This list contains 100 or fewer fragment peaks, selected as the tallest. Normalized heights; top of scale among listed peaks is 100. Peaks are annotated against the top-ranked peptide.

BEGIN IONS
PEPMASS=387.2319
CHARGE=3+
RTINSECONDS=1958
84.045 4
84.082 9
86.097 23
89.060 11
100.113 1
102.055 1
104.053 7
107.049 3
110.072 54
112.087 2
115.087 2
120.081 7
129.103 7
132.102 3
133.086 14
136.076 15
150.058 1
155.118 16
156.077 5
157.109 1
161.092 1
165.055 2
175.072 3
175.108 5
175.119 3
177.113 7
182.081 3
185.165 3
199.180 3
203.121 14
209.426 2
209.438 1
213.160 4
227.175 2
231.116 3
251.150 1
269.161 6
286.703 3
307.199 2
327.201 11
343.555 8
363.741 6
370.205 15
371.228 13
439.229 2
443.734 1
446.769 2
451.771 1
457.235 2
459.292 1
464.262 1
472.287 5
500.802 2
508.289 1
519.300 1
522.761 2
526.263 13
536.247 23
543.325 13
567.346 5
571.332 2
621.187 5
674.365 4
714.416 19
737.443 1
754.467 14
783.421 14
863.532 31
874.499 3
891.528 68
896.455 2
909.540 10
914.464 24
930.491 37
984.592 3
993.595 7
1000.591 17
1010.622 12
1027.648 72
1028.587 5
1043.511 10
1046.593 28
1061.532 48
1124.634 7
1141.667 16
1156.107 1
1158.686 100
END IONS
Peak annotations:
84.045	imm Q-NH3
86.097	imm L/I
110.072	imm H
112.087	imm R-NH3
132.102	y1
157.109	b2(2+)
251.150	y2-H2O
269.161	y2
519.300	y4
737.443	b6-NH3
754.467	b6
863.532	a7
874.499	b7-NH3
891.528	b7
1000.591	a8
1028.587	b8
Call: RRQSLLHHL, near certain, 99%
Modified residues: none | Formula: C50H86N20O12 | Calculated mass: 1158.6734 Da | Explained intensity: 25% | Protein: FH1/FH2 domain-containing protein 1 (FHOD1, Q9Y613) | Residues: 855-863 | Protein's organism: Homo sapiens | Order not fixed by the main ion series: Q3-L5

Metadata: Organism of origin: Homo sapiens. Recorded for this sample: material: lung tumor tissue; clinical group: non-small cell lung carcinoma; extract: MHC class I immunoprecipitation (W6/32), eluted peptides. No protease digestion was performed before the peptides were measured. The measurements were made on orbitrap.